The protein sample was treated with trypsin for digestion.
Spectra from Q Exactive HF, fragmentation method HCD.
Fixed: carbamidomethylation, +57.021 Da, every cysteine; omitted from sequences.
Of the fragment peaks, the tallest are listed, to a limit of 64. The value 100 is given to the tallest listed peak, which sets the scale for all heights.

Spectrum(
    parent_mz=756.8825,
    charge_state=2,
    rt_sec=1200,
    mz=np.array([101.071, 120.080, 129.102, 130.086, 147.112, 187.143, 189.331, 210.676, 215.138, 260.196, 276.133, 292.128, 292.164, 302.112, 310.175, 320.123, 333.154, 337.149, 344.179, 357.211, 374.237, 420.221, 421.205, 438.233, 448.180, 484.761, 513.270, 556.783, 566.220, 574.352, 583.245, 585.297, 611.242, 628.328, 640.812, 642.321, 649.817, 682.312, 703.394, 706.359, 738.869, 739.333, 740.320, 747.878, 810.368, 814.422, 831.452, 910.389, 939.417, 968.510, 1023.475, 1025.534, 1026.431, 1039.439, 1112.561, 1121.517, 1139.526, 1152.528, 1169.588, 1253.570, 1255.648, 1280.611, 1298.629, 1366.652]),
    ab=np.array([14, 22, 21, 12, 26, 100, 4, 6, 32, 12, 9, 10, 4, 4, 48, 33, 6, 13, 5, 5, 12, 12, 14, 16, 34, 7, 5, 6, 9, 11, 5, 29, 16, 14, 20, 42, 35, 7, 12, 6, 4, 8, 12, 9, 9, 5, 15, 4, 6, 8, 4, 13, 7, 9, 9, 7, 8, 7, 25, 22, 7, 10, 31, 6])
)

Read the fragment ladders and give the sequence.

From precursor m/z 756.8825 and charge 2+, the neutral mass comes to 1511.750 Da.

The y-ion series, read from the C-terminus, with a start of 19.018 (water plus a proton):
y1 147.112: +128.094 = K
y2 260.196: +113.084 = L/I
y3 374.237: +114.041 = N
y5 574.352: +200.115 = a gap that fits L/I + S, or T + V (order open)
y6 703.394: +129.042 = E
y7 831.452: +128.058 = Q
y8 968.510: +137.058 = H
y9 1025.534: +57.024 = G
y10 1112.561: +87.027 = S
y11 1169.588: +57.027 = G
y12 1298.629: +129.041 = E
From the last y ion to the whole peptide (MH+): 214.13 = a gap that fits L/I + T (order open)

The b ladder begins at 1.007 (a proton) and is read from the N-terminus:
b2 215.138: +214.131 = a gap that fits L/I + T (order open)
b3 344.179: +129.041 = E
b 682.312: +338.133 = a gap (residues unknown)
b 810.368: +128.056 = Q
b 939.417: +129.049 = E
b 1139.526: +200.109 = a gap that fits L/I + S, or T + V (order open)
b 1253.570: +114.044 = N
b 1366.652: +113.082 = L/I
The last b ion falls 128.10 short of MH+ minus water, which corresponds to K

Putting the steps together: [214.131 Da]EGSGHQE[200.109 Da]NLK. This is not a full sequence. Mass does not tell L from I, so L stands for either.

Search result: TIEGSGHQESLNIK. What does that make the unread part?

214.131 = TI (calculated 214.132)
200.109 = SL (calculated 200.116)
Peptide mass: 1511.758 Da (calculated).

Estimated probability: 0.99
Fragment annotation:
ion	m/z
a2	187.143
y12^2+	649.817
b2	215.138
y12	1298.629
y11^2+	585.297
y1	147.112
y11	1169.588
b12	1253.570
y1-H2O	129.102
y12-H2O^2+	640.812
y7	831.452
imm Q	101.071
y9	1025.534
y2	260.196
y6	703.394
y1-NH3	130.086
y3	374.237
y5	574.352
y12-H2O	1280.611
b8	810.368
precursor-H2O^2+	747.878
y10	1112.561
y8	968.510
b11	1139.526
b11-H2O	1121.517
b7	682.312
y8^2+	484.761
b9	939.417
b13	1366.652
y13^2+	706.359
y10^2+	556.783
b3	344.179
y3-NH3	357.211
y9^2+	513.270
y7-NH3	814.422